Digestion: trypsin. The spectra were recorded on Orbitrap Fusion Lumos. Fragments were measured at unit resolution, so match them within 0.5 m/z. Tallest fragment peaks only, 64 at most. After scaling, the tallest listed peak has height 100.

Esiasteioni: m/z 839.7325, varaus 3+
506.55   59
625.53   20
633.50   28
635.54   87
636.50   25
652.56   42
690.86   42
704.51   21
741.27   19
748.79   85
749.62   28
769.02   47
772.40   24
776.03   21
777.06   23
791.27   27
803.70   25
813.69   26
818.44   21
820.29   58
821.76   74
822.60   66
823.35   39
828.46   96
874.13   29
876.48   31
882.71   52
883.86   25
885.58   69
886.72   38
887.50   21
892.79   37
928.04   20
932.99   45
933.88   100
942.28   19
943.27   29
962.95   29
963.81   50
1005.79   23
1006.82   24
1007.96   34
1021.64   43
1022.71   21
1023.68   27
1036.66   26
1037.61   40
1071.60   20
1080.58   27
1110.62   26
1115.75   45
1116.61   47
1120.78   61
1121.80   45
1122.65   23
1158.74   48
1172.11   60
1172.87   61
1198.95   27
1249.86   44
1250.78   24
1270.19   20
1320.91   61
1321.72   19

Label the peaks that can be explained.
506.55 y4, 635.54 y5, 748.79 y6, 963.81 y8, 1110.62 y9, 892.79 y16++, 943.27 y17++, 633.50 b6, 821.76 b8, 1021.64 b10, 1120.78 b11, 1249.86 b12, 625.53 b12++, 1320.91 b13, 704.51 b14++, 885.58 b17++, 942.28 b18++, 1006.82 b19++, 1115.75 b21++, 1172.11 b22++, 803.70 b8-H2O, 636.50 y5 isotope, 749.62 y6 isotope, 1022.71 b10 isotope, 1121.80 b11 isotope, 1250.78 b12 isotope, 1321.72 b13 isotope

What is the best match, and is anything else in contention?
LADEGFTSEAVEASM(+15.99)NTIEFALR (confidence 99%)

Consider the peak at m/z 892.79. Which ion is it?
The peak at m/z 892.79 is y16++: the last 16 residues (SEAVEASMNTIEFALR), charge 2+.